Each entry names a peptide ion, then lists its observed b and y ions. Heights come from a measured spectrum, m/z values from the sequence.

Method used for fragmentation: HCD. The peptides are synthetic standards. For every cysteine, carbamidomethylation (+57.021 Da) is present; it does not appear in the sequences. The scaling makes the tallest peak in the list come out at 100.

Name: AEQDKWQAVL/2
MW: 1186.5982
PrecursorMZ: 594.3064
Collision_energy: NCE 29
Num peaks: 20
132.102 16 y1
201.087 27 b2
231.170 27 y2
302.207 2 y3
329.146 7 b3
379.677 3 b6²⁺
430.266 1 y4
443.706 27 b7²⁺
444.173 5 b4
479.225 42 b8²⁺
494.267 1 y8²⁺
528.759 3 b9²⁺
572.267 6 b5
744.440 3 y6
758.347 14 b6
859.467 6 y7
886.405 23 b7
957.442 100 b8
987.526 9 y8
1056.511 11 b9

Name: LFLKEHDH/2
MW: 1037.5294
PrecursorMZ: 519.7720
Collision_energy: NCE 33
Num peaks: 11
156.077 100 y1
261.160 17 b2
271.104 11 y2
389.696 7 y6²⁺
408.163 5 y3
463.230 10 y7²⁺
537.205 11 y4
665.300 13 y5
778.384 19 y6
883.467 11 b7
925.453 4 y7

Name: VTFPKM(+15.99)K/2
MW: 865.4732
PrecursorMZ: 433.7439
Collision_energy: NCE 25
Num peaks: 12
147.113 5 y1
201.123 54 b2
260.152 3 y4²⁺
294.148 8 y2
333.686 70 y5²⁺
348.192 2 b3
384.210 58 y6²⁺
422.243 9 y3
519.296 100 y4
666.364 89 y5
720.375 3 b6
767.412 42 y6

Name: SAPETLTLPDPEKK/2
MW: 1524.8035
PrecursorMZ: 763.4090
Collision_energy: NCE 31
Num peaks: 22
147.113 5 y1
159.076 4 b2
256.129 2 b3
275.208 8 y2
385.172 2 b4
486.219 2 b5
501.303 43 y4
571.327 5 y10²⁺
599.304 2 b6
616.330 2 y5
635.848 2 y11²⁺
684.374 100 y12²⁺
700.351 2 b7
713.383 44 y6
719.893 4 y13²⁺
813.435 2 b8
826.467 16 y7
927.515 33 y8
1040.599 14 y9
1141.646 19 y10
1270.689 6 y11
1367.742 7 y12

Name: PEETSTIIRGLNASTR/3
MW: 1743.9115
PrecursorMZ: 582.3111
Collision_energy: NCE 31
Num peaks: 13
175.119 3 y1
227.103 21 b2
356.145 9 b3
457.193 2 b4
494.288 3 y9²⁺
548.279 1 y5
550.830 4 y10²⁺
601.354 8 y11²⁺
644.870 18 y12²⁺
695.394 41 y13²⁺
718.384 3 y7
759.915 100 y14²⁺
824.437 90 y15²⁺

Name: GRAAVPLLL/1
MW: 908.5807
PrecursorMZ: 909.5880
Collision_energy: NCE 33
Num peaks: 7
214.130 41 b2
245.186 33 y2
356.204 41 b4
455.272 100 b5
455.323 89 y4
665.409 26 b7
778.493 52 b8

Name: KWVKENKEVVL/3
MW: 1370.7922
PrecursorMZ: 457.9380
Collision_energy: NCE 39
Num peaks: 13
132.102 100 y1
231.170 16 y2
315.182 11 b2
393.219 4 b6²⁺
414.250 22 b3
521.788 25 b8²⁺
542.345 9 b4
571.322 13 b9²⁺
671.388 9 b5
701.419 4 y6
785.430 13 b6
913.525 4 b7
1042.568 5 b8